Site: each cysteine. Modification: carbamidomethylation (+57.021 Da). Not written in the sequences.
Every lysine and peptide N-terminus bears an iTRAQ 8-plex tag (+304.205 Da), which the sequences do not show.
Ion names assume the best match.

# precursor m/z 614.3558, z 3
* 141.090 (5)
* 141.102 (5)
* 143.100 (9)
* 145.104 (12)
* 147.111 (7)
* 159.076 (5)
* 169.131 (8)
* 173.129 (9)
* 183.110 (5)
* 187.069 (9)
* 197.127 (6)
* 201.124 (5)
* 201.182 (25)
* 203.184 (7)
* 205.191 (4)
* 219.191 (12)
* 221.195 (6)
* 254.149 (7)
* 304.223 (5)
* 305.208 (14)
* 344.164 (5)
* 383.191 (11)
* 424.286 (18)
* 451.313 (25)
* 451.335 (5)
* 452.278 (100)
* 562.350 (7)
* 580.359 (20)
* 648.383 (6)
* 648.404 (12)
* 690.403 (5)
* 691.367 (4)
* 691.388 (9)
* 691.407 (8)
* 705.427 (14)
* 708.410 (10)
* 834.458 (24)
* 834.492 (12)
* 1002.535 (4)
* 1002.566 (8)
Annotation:
y1+ +K 451.313
y2+ +E 580.359
y3+ +Q 708.410
b1+ +F 452.278
b3+ +PV 648.404
b4+ +G 705.427
b5+ +E 834.458
y2-H2O+ 562.350
y3-H2O+ 690.403
y3-NH3+ 691.388
b7-H2O+ 1002.566
a1+ 424.286
GE-CO internal 159.076
PV-CO internal 169.131
SL-CO internal 173.129
SL-H2O internal 183.110
GE internal 187.069
PV internal 197.127
SL internal 201.124
PVG internal 254.149
PVGE internal 383.191
intact tag 305.208
Putative IDs: {"FPVGEVSLQEK": 0.99}
Modifications: only the fixed ones
Precursor mass error: -5.4 ppm
Cleavages seen: 7 of 10
Precursor neutral mass: 1840.046 Da
Order not fixed by the main ion series: P2-V3, V6-L8

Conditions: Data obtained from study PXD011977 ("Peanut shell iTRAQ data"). The sample is from Arachis hypogaea. The peptides come from proteins digested with trypsin. MS/MS acquired on TripleTOF 5600.